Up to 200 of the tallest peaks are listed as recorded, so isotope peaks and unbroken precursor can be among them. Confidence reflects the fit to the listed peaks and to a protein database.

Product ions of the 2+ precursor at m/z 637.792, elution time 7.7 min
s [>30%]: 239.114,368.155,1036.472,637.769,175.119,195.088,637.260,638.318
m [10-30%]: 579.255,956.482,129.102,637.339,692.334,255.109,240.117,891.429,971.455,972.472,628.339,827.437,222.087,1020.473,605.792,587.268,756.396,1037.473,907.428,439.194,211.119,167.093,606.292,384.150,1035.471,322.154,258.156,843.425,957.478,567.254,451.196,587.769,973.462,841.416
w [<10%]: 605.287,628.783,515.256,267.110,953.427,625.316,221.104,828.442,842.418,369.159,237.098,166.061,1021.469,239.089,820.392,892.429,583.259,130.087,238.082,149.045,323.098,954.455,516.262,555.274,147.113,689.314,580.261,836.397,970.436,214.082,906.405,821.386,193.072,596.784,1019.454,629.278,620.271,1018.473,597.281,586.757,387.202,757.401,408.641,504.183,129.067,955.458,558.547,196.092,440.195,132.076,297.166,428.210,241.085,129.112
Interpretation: no confident match
Measured neutral mass: 1273.569 Da

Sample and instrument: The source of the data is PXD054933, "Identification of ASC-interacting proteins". Organism(s): Mus musculus. BMDMs primed with LPS (500 ng/mL, 4 h) then ATP (5 mM, 20 min); lysates immunoprecipitated with anti-ASC antibody; LC-MS/MS on Q Exactive HF. Conditions of this sample: material: bone marrow-derived macrophages; genotype: wild type; treatment: LPS plus ATP; dose: LPS 500 ng/mL, ATP 5 mM; extract: anti-ASC immunoprecipitation. Protein cleavage by trypsin. Instrument: Q Exactive HF; fragmentation: HCD.